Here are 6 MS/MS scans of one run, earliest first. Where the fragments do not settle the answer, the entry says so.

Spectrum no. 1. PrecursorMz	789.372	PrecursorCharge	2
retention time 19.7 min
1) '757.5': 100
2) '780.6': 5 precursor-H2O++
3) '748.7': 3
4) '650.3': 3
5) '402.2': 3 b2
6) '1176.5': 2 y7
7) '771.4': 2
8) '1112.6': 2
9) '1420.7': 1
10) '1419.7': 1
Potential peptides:
#1 [TMT6plex]-GDNM[Oxidation]YSC[Carbamidomethyl]EK[TMT6plex] (confidence 0.60)

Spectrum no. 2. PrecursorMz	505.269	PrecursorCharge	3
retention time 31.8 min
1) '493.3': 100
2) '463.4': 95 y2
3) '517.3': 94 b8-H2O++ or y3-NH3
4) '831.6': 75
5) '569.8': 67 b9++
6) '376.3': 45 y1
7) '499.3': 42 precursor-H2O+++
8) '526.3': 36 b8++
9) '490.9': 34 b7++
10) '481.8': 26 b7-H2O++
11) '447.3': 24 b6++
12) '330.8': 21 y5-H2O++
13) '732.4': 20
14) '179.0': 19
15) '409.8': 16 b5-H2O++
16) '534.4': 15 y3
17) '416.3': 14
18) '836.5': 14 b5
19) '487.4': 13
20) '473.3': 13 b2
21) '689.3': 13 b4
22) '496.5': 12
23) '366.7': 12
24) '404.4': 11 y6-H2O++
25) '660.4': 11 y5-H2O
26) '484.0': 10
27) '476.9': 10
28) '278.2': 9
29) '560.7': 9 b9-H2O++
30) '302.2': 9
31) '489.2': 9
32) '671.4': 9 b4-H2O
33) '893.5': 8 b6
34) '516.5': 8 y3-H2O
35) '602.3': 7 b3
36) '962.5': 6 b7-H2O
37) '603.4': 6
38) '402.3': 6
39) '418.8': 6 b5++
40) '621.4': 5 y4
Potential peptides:
#1 [TMT6plex]-DQESFGSASK[TMT6plex] (confidence 0.99)

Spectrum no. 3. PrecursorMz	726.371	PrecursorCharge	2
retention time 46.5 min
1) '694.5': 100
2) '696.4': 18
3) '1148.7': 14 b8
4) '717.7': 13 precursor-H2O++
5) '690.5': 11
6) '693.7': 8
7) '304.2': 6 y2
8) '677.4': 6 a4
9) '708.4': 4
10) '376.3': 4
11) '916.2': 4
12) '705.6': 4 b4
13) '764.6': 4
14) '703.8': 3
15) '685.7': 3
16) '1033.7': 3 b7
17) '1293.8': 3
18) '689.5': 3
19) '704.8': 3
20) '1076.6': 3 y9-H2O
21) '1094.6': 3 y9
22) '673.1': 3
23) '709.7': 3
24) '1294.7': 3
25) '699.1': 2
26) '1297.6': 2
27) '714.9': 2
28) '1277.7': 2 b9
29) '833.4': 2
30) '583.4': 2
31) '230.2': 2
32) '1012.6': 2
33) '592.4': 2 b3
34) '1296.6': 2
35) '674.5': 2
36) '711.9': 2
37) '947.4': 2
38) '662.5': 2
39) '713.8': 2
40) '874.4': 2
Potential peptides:
#1 [TMT6plex]-QFSIQAEDER (confidence 0.99)

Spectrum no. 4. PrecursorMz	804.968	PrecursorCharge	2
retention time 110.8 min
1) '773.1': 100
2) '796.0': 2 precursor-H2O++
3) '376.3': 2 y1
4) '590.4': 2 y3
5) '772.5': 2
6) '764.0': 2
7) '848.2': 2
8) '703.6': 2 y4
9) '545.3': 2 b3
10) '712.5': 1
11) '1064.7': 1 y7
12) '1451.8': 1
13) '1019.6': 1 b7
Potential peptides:
#1 [TMT6plex]-EGETM[Oxidation]ILTLK[TMT6plex] (confidence 0.90)

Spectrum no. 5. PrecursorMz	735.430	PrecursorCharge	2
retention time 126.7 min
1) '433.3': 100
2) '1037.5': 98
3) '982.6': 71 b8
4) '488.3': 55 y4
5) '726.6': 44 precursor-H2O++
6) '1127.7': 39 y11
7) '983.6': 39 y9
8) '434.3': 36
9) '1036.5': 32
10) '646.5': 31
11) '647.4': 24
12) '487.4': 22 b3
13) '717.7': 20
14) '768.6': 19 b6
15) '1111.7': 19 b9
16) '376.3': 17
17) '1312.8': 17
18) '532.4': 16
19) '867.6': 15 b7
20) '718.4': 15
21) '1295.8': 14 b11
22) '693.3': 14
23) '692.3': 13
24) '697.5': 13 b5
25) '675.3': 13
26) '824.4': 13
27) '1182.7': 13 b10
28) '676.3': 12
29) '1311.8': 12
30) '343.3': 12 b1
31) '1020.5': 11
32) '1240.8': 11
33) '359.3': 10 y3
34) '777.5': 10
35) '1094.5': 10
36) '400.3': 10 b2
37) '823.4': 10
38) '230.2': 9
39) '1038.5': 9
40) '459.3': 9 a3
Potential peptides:
#1 [TMT6plex]-LGSPLAVDEALR (confidence 0.99)

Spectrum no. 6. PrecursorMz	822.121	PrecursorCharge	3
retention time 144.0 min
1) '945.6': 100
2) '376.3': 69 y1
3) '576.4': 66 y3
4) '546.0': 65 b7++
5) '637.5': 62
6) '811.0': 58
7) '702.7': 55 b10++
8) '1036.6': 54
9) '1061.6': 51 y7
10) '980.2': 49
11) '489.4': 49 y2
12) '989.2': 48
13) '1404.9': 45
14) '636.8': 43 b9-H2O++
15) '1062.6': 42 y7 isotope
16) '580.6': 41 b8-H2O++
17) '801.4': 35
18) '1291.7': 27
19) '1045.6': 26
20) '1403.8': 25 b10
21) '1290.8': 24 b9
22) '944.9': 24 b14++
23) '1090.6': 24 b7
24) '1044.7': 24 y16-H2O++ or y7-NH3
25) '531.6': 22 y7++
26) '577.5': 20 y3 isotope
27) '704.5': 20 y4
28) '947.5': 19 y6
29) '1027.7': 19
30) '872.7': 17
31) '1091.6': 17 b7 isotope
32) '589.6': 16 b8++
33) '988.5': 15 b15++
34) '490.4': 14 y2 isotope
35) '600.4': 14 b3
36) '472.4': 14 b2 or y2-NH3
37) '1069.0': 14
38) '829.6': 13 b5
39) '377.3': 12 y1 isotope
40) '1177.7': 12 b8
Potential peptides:
#1 [TMT6plex]-EIQTQNFSLINENQSLK[TMT6plex] (confidence 0.99)

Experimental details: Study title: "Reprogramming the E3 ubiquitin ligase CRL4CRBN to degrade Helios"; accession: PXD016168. The biological material was derived from Homo sapiens. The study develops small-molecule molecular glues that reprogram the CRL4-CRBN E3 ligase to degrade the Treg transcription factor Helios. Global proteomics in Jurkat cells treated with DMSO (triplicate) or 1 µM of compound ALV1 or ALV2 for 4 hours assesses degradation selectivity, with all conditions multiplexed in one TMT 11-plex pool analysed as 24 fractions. Sample conditions: run type: fraction series; strain: Jurkat; material: cells; health: T-cell acute lymphoblastic leukemia cell line; time: 4 hours; tmt channels: vehicle (DMSO) x3, ALV1 1 µM, ALV2 1 µM; fraction: 24. Cleavage enzyme: trypsin. Measured on Orbitrap Fusion Lumos (CID). MS2 resolution: low (0.5 m/z tolerance).